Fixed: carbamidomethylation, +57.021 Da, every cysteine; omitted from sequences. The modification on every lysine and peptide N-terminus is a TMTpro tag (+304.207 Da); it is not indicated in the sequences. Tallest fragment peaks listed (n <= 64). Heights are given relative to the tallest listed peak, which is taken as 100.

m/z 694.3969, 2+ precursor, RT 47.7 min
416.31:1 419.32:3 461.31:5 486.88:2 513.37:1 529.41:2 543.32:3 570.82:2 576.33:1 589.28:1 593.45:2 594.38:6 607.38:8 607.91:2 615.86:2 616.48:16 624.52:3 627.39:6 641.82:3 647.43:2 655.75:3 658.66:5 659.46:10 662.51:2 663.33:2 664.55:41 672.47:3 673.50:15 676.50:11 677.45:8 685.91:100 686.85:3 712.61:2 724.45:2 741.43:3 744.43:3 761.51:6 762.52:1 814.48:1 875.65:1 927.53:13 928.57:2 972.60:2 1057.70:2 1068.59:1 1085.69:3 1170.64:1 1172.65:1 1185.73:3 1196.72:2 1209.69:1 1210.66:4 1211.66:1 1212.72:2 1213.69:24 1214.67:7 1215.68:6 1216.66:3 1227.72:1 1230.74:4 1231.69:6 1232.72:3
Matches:
1) RWNPNIQR: 99%
Elemental formula: C55[13C]7H99N19[15N]2O15
Calculated mass: 1386.7805 Da
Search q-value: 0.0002
Protein: Large ribosomal subunit protein bL28 (rpmB, A0A291QH45)
Location: 28-35
Measured neutral mass: 1386.779 Da
Peak annotations: 416.31 y3+ | 461.31 b1+ | 627.39 y5+ | 724.45 y6-NH3+ | 741.43 y6+ | 744.43 b3-NH3+ | 761.51 b3+ | 762.52 b3+ isotope | 927.53 y7+ | 928.57 y7+ isotope | 972.60 b5+ | 1085.69 b6+ | 1185.73 a7+ | 1213.69 b7+ | 1214.67 b7+ isotope

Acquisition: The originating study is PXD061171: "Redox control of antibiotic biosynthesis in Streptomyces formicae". Sample origin: Streptomyces formicae. Sample details: material: whole-cell biomass; medium: SFM agar; time: 5 days growth. enzyme=trypsin. Acquired on Orbitrap Eclipse with CID. Fragment tolerance: 0.5 m/z.